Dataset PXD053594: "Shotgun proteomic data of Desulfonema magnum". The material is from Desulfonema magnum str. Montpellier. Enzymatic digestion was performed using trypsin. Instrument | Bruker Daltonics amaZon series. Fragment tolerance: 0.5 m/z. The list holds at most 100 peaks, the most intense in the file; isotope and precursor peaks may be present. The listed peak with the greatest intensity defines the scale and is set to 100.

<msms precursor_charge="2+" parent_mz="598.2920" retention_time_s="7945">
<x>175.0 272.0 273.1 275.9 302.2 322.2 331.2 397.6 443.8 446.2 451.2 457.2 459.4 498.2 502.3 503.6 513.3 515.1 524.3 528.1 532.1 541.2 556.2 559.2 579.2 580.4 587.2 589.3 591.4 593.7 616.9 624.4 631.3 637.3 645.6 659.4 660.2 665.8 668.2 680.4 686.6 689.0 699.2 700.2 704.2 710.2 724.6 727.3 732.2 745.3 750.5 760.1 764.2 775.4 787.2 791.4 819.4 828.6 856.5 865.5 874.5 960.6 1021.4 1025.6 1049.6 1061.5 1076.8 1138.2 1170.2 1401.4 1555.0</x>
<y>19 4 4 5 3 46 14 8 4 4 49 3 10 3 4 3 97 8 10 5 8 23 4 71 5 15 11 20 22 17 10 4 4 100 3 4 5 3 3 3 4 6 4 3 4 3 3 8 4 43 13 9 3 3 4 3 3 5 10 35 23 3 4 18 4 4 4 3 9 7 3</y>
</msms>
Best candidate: GLC[Carbamidomethyl]DLWEFR (very high, 99%)
Elemental formula: C54H78N14O15S | Calculated monoisotopic mass: 1194.5492 Da | Error: +16.9 ppm | Protein: Sulfite reductase, dissimilatory-type, subunit alpha (dsrA, A0A975GRQ8) | Residues: 117-125 | Protein's organism: Desulfonema magnum
Assigned peaks:
y1: 175.0
y2: 322.2
y3: 451.2
y4: 637.3
y5: 750.5
y6: 865.5
y7: 1025.6
y7 2+: 513.3
b3: 331.2
b4: 446.2
b5: 559.2
b6: 745.3
b7: 874.5
b8: 1021.4
b5-H2O: 541.2
b6-H2O: 727.3
b7-H2O: 856.5
p-H2O 2+: 589.3